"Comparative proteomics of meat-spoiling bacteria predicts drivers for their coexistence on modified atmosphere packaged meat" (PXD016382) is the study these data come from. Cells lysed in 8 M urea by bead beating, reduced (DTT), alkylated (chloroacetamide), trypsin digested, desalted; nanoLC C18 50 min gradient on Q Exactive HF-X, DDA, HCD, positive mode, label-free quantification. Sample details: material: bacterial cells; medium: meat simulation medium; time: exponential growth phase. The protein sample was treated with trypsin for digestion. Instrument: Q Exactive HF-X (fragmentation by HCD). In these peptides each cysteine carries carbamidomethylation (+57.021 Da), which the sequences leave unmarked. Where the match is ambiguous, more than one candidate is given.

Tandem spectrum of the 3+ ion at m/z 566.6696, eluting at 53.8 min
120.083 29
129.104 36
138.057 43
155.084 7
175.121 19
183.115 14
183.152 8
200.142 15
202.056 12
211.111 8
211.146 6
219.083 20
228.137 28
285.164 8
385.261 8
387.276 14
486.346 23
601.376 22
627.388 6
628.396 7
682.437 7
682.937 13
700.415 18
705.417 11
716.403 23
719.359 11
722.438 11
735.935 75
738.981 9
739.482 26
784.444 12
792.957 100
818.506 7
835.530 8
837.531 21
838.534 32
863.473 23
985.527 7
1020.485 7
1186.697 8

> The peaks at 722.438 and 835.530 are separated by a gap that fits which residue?
Gap: 113.092 | Match: leucine or isoleucine (L/I) | Residue mass: 113.084

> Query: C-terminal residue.
The residue is arginine (R).

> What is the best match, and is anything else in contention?
INAGRPLIFDDVVIR (confidence 99%)

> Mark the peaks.
120.083 immonium F, 175.121 y1, 183.152 PL-CO internal, 200.142 a2, 211.111 b2-NH3, 211.146 PL internal, 228.137 b2, 387.276 y3, 486.346 y4, 601.376 y5, 700.415 y12++, 705.417 b7-NH3, 716.403 y6, 722.438 b7, 735.935 y13++, 784.444 y14-NH3++, 792.957 y14++, 818.506 b8-NH3, 835.530 b8, 863.473 y7, 1186.697 y10